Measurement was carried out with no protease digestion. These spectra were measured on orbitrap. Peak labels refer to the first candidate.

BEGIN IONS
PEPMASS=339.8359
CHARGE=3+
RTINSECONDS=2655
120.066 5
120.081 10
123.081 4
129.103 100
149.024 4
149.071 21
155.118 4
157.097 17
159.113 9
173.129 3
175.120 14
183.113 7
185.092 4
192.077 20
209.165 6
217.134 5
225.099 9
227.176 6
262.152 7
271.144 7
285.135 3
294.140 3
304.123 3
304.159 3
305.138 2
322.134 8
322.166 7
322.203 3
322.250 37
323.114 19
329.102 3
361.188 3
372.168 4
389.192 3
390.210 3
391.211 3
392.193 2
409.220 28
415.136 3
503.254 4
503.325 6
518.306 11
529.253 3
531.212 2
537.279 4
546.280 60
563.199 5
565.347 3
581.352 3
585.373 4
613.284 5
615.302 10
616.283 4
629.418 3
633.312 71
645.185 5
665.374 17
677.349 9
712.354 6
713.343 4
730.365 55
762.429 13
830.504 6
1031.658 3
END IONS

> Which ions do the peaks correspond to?
120.081 → immonium F
129.103 → a2
157.097 → b2
175.120 → y1
185.092 → internal PS
225.099 → internal SH
262.152 → y2
285.135 → internal HF
372.168 → internal SHF
391.211 → y3-H2O
392.193 → y3-NH3
409.220 → y3
529.253 → y4-NH3
546.280 → y4
615.302 → y5-H2O
616.283 → y5-NH3
633.312 → y5
712.354 → y6-H2O
713.343 → y6-NH3
730.365 → y6

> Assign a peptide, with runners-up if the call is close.
GVMPSHFSR
ID confidence: near certain

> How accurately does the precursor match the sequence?
Against the calculated m/z of 339.8360, the error is -0.3 ppm.

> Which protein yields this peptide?
Small ribosomal subunit protein eS19 (RPS19, P39019), residues 86 to 94.

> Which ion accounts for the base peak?
It is a2 at m/z 129.103: the first 2 residues (GV), charge 1+, minus CO.

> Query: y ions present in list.
y1, y2, y3, y4, y5 and y6.